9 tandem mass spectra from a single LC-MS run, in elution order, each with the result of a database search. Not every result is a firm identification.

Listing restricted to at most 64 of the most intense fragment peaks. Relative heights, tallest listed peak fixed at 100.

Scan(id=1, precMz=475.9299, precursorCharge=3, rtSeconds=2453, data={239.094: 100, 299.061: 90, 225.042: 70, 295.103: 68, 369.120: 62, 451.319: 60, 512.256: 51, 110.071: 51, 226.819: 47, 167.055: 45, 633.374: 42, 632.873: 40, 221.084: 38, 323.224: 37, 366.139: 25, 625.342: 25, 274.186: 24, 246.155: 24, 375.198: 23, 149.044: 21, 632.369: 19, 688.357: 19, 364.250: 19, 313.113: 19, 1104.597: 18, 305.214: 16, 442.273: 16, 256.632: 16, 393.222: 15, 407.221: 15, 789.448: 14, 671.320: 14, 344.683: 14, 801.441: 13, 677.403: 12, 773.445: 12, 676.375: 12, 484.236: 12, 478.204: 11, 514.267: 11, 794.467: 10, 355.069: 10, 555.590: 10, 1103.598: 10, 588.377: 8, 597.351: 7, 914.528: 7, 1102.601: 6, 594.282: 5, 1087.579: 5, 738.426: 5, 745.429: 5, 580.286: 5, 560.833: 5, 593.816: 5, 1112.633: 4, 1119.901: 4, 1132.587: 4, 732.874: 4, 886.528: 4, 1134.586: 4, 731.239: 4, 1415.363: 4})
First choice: (tmtpro)-Q(-nh3)GQSLLHEAR
Estimated probability: 35%
Other contenders: (tmtpro)-QGQ(-nh3)SLLHEAR 35%
The fragments leave the site open.
Peak annotations, taking the likeliest candidate: y4 at 512.256, imm. H at 110.071, y5 at 625.342, y2 at 246.155, y3 at 375.198, b4 at 688.357, cleaved tag at 305.214, y4^2+ at 256.632, b5 at 801.441, a5 at 773.445, b6 at 914.528, y6 at 738.426, a6 at 886.528

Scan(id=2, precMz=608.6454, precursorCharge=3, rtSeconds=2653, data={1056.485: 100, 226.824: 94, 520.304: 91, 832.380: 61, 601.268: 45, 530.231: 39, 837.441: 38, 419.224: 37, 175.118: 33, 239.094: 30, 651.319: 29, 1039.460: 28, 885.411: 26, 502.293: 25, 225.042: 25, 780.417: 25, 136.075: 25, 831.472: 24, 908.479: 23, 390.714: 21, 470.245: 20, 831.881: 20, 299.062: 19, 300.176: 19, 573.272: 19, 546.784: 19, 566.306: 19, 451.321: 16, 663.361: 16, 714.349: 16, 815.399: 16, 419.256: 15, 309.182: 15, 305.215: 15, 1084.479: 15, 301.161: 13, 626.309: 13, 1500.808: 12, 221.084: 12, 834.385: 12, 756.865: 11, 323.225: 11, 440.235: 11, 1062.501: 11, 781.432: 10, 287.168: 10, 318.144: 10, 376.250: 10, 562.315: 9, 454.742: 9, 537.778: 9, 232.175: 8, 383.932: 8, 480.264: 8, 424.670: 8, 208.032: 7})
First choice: (tmtpro)-GGTPYGATTIAGGDGS(-h2o)R
Estimated probability: 85%
Other contenders: none found
Peak annotations: b3 at 520.304, y7 at 601.268, y6 at 530.231, b6 at 837.441, y1 at 175.118, b3-H2O at 502.293, b5 at 780.417, imm. Y at 136.075, b7 at 908.479, y8 at 714.349, y9 at 815.399, b2 at 419.256, cleaved tag at 305.215, y3 at 301.161, internal-PYG at 318.144

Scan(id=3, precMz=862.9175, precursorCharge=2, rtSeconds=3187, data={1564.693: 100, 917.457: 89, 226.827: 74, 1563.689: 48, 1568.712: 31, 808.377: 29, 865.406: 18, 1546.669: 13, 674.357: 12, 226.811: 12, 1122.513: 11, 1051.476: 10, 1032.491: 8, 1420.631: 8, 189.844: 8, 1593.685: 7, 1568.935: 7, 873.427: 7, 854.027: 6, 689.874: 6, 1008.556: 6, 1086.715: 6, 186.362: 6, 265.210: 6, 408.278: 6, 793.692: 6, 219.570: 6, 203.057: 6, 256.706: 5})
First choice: (tmtpro)-D(-h2o)GYADGWAQAGTAR
Estimated probability: 30%
Other contenders: (tmtpro)-DGYAD(-h2o)GWAQAGTAR 5%
The fragments leave the site open.
Peak annotations, taking the likeliest candidate: y9 at 917.457, b5 at 808.377, b6 at 865.406, y7 at 674.357, b8 at 1122.513, b7 at 1051.476, y10 at 1032.491

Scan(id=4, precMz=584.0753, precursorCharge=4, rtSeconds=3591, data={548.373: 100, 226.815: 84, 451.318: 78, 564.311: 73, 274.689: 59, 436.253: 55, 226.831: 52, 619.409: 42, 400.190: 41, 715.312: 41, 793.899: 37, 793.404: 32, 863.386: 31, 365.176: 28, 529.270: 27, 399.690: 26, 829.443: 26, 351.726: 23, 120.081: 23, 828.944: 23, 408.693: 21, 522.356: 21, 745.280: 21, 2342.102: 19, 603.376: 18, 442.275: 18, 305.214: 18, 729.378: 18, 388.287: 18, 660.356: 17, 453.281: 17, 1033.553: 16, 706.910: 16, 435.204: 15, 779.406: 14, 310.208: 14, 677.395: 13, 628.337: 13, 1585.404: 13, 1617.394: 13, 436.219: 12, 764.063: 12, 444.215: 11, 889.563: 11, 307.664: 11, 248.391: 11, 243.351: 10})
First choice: (tmtpro)-MQLN(deam)EELRHEVTPK(tmtpro)
Estimated probability: 95%
Other contenders: none found
Peak annotations: y2 at 548.373, y1 at 451.318, b2 at 564.311, y2^2+ at 274.689, b1 at 436.253, b10^2+ iso1 at 793.899, b10^2+ at 793.404, b10^3+ at 529.270, y11^2+ iso1 at 829.443, y11^2+ at 828.944, cleaved tag at 305.214, b8^2+ at 660.356, y9^2+ at 706.910, b3 at 677.395

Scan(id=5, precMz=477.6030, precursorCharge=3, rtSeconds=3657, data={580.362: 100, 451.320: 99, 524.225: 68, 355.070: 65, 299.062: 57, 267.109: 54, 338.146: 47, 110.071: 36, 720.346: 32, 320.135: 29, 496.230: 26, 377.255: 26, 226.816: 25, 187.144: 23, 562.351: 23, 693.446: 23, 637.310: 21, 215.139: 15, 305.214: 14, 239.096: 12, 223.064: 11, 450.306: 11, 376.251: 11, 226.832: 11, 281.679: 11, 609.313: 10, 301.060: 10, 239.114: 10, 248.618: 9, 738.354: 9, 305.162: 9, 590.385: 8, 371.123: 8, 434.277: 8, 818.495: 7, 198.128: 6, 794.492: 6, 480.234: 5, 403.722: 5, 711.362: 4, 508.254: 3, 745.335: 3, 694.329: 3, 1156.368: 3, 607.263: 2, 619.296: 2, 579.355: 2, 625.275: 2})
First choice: HEAWITLEK(tmtpro)
Estimated probability: 99%
Other contenders: none found
Peak annotations: y2 at 580.362, y1 at 451.320, b4 at 524.225, b2 at 267.109, b3 at 338.146, imm. H at 110.071, b6-H2O at 720.346, b3-H2O at 320.135, a4 at 496.230, internal-IT-CO at 187.144, y2-H2O at 562.351, y3 at 693.446, b5 at 637.310, internal-IT at 215.139, cleaved tag at 305.214, y2-H2O^2+ at 281.679, a5 at 609.313, a2 at 239.114, b6 at 738.354, y4 at 794.492, b5-H2O at 619.296

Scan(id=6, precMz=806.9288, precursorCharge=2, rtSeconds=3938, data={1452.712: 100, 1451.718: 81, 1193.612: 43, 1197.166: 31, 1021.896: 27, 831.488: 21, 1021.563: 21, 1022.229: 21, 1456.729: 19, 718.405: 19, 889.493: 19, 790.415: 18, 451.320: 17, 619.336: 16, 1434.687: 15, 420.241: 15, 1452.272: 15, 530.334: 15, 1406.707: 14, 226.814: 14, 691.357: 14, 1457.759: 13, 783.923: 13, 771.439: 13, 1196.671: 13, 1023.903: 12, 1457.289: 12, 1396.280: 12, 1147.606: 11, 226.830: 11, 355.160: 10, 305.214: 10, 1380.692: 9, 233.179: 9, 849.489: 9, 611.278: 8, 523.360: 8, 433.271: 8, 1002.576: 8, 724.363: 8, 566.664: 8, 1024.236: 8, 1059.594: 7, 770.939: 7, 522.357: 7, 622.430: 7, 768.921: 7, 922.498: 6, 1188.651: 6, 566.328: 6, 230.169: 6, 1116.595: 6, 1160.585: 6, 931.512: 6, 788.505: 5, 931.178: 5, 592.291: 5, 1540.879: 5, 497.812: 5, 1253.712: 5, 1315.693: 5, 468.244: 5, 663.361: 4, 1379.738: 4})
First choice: (tmtpro)-DGS(fo)VVVLGYTDR
Estimated probability: 90%
Other contenders: none found
Peak annotations: y11 at 1193.612, y9 at 1021.563, b6 at 889.493, b1 at 420.241, b4 at 691.357, cleaved tag at 305.214, y5 at 611.278, b7 at 1002.576, y6 at 724.363, b8 at 1059.594, y8 at 922.498, b3 at 592.291, a4 at 663.361

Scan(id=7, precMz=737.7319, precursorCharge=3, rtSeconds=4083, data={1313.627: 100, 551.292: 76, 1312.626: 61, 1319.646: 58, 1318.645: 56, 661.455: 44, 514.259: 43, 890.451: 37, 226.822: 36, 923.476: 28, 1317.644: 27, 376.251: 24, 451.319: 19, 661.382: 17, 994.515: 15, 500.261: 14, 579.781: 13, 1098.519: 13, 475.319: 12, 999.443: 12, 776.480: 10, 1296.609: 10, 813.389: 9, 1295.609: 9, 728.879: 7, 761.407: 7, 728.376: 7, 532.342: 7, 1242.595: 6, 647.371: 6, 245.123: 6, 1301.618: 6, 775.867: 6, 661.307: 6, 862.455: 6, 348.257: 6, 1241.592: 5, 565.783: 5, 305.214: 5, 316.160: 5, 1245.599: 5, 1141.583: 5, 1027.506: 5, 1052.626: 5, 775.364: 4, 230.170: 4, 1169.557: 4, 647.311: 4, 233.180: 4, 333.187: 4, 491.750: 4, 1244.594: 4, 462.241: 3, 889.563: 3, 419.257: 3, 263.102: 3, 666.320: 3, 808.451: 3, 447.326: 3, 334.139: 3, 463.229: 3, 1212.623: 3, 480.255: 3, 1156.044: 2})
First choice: (tmtpro)-NIDNEHMYLDPIK(tmtpro) via the M+1 peak
Estimated probability: 99%
Other contenders: none found
Peak annotations: y3 at 661.455, b6^2+ at 514.259, b5 at 890.451, y1 at 451.319, b7^2+ at 579.781, y4 at 776.480, b4 at 761.407, b2 at 532.342, b3 at 647.371, b10^2+ iso1 at 775.867, b8^2+ at 661.307, a5 at 862.455, cleaved tag at 305.214, b6 at 1027.506, y6 at 1052.626, b10^2+ at 775.364, y5 at 889.563, b1 at 419.257

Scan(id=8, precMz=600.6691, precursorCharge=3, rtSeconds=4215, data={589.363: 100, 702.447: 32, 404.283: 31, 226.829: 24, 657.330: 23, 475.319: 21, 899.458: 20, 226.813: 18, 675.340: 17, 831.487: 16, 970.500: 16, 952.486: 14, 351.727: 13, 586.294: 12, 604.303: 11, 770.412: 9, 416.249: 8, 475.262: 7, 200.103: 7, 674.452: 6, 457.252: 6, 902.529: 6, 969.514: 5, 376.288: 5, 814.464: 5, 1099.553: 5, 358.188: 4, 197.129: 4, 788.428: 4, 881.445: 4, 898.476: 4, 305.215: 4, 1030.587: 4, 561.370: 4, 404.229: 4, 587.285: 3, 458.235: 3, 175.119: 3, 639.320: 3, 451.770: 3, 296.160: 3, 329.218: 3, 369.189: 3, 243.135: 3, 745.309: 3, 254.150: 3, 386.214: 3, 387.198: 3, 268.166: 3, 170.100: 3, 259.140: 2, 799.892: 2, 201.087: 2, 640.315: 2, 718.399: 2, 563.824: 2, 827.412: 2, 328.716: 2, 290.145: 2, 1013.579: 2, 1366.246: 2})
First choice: no reliable match

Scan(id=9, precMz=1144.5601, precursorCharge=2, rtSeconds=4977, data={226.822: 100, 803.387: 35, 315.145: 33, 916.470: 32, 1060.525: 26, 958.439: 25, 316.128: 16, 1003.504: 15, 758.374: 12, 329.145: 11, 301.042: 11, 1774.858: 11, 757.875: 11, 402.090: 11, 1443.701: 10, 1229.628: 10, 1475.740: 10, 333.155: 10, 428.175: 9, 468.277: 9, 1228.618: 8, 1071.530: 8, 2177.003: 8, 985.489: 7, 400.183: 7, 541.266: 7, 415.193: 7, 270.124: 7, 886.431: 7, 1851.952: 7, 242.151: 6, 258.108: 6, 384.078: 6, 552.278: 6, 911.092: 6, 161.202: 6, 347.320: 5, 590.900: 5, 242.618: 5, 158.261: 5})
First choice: (tmtpro)-YGYDISGPATNAQEAIQW
Estimated probability: 90%
Other contenders: none found
Peak annotations: b4 at 803.387, y2-H2O at 315.145, b5 at 916.470, b7 at 1060.525, y2-NH3 at 316.128, b6 at 1003.504, internal-AQE at 329.145, b11 at 1443.701, b9 iso1 at 1229.628, y2 at 333.155, b1 at 468.277, b9 at 1228.618, b6-H2O at 985.489, internal-AQEA at 400.183, internal-TNAQ at 415.193

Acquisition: Proteins were proteolysed with trypsin. Run on Orbitrap Fusion Lumos.